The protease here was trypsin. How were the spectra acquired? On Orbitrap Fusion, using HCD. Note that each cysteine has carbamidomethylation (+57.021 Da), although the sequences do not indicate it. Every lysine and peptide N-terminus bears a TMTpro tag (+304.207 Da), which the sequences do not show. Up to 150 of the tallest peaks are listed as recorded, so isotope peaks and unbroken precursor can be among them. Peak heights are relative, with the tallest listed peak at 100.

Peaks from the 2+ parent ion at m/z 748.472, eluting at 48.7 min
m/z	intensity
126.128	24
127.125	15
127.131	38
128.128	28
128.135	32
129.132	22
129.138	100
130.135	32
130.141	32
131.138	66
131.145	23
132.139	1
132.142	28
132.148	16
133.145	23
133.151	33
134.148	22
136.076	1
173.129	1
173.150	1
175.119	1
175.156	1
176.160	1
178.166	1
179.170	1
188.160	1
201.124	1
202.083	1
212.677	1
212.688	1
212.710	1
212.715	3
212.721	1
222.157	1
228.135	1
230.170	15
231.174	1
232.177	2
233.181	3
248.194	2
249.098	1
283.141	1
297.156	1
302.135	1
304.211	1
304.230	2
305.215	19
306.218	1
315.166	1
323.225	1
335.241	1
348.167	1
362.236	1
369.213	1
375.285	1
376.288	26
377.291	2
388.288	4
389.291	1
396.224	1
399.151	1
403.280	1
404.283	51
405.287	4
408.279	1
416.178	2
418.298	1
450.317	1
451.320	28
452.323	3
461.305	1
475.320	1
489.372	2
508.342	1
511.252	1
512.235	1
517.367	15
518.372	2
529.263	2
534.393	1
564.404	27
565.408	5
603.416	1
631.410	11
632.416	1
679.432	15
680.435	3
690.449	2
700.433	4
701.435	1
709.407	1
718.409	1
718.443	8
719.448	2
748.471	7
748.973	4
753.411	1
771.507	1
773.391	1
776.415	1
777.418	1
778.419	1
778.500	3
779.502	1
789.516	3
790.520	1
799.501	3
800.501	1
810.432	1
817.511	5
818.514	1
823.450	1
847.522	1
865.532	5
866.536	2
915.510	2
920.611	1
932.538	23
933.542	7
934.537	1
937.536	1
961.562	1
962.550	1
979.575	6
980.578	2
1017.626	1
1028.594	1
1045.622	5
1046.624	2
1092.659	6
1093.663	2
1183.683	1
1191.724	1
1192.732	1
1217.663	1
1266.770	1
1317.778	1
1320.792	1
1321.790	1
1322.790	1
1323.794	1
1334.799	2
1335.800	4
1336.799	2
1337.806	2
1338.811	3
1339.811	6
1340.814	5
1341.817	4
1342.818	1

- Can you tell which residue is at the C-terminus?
  Lysine [K].

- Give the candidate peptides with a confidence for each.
  VINSVDIK, confident

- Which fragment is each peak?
  y1+ 451.320, y2+ 564.404, y3+ 679.432, y4+ 778.500, y5+ 865.532, y6+ 979.575, y7+ 1092.659, b1+ 404.283, b2+ 517.367, b3+ 631.410, b4+ 718.443, b5+ 817.511, b6+ 932.538, b7+ 1045.622, y5-H2O+ 847.522, y6-H2O+ 961.562, y6-NH3+ 962.550, b4-H2O+ 700.433, b5-H2O+ 799.501, b6-NH3+ 915.510, b7-NH3+ 1028.594, a1+ 376.288, a2+ 489.372, a3+ 603.416, a4+ 690.449, a5+ 789.516, a7+ 1017.626, p++ 748.471, NS internal 202.083, IN internal 228.135, INS-H2O internal 297.156, SVD internal 302.135, INS internal 315.166, NSVD internal 416.178, cleaved tag 305.215, reporter 126.128, reporter 127.125, reporter 127.131, reporter 128.128, reporter 128.135, reporter 129.132, reporter 129.138, reporter 130.135, reporter 130.141, reporter 131.138, reporter 131.145, reporter 132.139, reporter 132.142, reporter 132.148, reporter 133.145, reporter 133.151, reporter 134.148, cleaved tag isotope 306.218, a1+ isotope 377.291, b1+ isotope 405.287, y1+ isotope 452.323, b2+ isotope 518.372, y2+ isotope 565.408, b3+ isotope 632.416, y3+ isotope 680.435, b4-H2O+ isotope 701.435, b4+ isotope 719.448, p++ isotope 748.973, y4+ isotope 779.502, a5+ isotope 790.520, b5-H2O+ isotope 800.501, b5+ isotope 818.514, y5+ isotope 866.536, b6+ isotope 933.542, b6+ 2nd isotope 934.537, y6+ isotope 980.578, b7+ isotope 1046.624, y7+ isotope 1093.663

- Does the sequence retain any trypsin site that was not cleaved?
  The peptide contains none.